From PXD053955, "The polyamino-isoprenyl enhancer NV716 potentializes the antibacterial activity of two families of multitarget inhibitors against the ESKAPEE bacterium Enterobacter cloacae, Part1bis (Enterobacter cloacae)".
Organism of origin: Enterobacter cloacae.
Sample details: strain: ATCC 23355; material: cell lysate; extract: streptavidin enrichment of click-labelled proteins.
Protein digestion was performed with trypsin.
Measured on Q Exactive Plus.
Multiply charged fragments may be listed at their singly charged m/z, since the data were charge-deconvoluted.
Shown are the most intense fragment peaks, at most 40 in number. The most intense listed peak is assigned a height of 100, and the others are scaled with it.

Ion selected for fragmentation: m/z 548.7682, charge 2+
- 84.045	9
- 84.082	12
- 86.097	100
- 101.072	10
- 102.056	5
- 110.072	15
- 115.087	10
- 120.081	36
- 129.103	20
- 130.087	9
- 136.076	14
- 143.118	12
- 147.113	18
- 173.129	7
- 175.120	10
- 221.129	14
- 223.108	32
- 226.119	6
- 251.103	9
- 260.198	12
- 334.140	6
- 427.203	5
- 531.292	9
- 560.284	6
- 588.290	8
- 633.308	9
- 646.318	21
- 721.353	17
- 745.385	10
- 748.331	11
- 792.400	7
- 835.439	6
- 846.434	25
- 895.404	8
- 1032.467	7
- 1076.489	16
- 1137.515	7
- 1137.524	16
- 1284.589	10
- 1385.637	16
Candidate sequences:
- SYTVDELNR | secure
Formula: C46H73N13O18; Monoisotopic mass: 1095.5197 Da; Intensity explained: 43%; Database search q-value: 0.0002; Measured neutral mass: 1095.522 Da; Stretches of unproven order: S1-Y2, E6-N8
Annotated peaks: immonium E-H2O 84.045 | immonium L/I 86.097 | immonium E 102.056 | immonium Y 136.076 | y1 175.120 | a2 223.108 | b2 251.103 | b3-H2O 334.140 | y4 531.292 | y5 646.318 | y6 745.385 | y7 846.434